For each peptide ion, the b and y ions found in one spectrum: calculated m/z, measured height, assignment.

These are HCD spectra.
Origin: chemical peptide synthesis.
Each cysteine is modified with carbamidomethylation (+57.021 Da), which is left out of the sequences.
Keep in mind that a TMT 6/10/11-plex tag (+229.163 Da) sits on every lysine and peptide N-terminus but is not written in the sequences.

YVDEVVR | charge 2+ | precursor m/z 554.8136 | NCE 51
175.119 78 y1
274.187 9 y2
373.256 13 y3
393.234 40 b1
492.302 18 b2
502.298 22 y4
607.329 100 b3
617.325 3 y5
716.394 3 y6
736.371 24 b4

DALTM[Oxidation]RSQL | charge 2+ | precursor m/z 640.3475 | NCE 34
132.102 2 y1
260.160 5 y2
345.197 100 b1
347.193 5 y3
416.234 34 b2
467.255 16 b6^2
503.294 10 y4
510.771 5 b7^2
529.318 49 b3
574.800 14 b8^2
630.366 41 b4
751.377 5 y6
777.401 7 b5
935.498 14 y8

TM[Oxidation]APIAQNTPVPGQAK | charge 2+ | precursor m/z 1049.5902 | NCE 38
331.218 11 b1
376.276 22 y1
447.313 15 y2
478.253 11 b2
549.290 11 b3
575.371 4 y3
632.393 4 y4
646.343 2 b4
729.446 100 y5
759.427 6 b5
828.514 2 y6
830.464 5 b6
925.567 24 y7
958.523 4 b7
1026.615 4 y8
1072.566 3 b8
1140.657 3 y9
1173.614 3 b9
1268.716 1 y10
1339.753 2 y11
1369.735 2 b11
1549.890 2 y13

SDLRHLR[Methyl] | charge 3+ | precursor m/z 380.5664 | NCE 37
189.135 44 y1
220.142 17 y3^2
298.193 5 y4^2
302.219 18 y2
317.202 15 b1
351.211 10 b4^2
354.735 97 y5^2
412.248 1 y6^2
419.740 4 b5^2
432.229 100 b2
439.278 34 y3
545.313 6 b3
701.414 2 b4

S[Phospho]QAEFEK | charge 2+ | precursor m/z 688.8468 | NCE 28
376.276 100 y1
397.169 63 b1
505.318 33 y2
525.227 9 b2
596.264 26 b3
652.387 66 y3
725.307 41 b4
781.429 37 y4
852.466 39 y5
872.375 14 b5
980.525 40 y6
1001.418 23 b6

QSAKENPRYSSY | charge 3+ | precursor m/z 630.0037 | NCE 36
182.081 23 y1
269.113 15 y2
358.229 23 b1
437.282 15 b4^2
445.261 8 b2
501.803 38 b5^2
558.824 100 b6^2
607.351 8 b7^2
722.375 15 y10^2
765.891 38 y11^2
772.362 31 y6
886.405 23 y7
1015.448 8 y8

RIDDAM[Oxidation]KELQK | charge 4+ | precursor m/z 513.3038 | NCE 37
193.639 6 b1^2
250.181 1 b2^2
252.671 1 y2^2
307.695 100 b3^2
365.208 94 b4^2
376.276 31 y1
386.271 2 b1
400.727 7 b5^2
435.585 2 b7^3
474.245 2 b6^2
478.599 7 b8^3
504.334 41 y2
516.294 4 b9^3
552.363 24 y5^2
558.980 4 b10^3
614.382 5 b3
617.418 20 y3
625.881 3 y6^2
661.399 13 y7^2
717.395 1 b8^2
718.913 12 y8^2
729.409 10 b4
746.461 10 y4
800.446 3 b5
837.966 7 b10^2

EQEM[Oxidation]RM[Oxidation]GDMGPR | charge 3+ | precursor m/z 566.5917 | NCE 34
175.119 7 y1
272.172 2 y2
329.193 4 y3
359.213 6 b1
460.234 100 y4
468.213 2 y8^2
487.271 7 b2
533.747 1 b6^2
541.731 18 y9^2
562.257 6 b7^2
575.261 3 y5
616.314 37 b3
619.771 30 b8^2
632.282 10 y6
685.291 2 b9^2
713.802 5 b10^2
762.328 2 b11^2
763.349 1 b4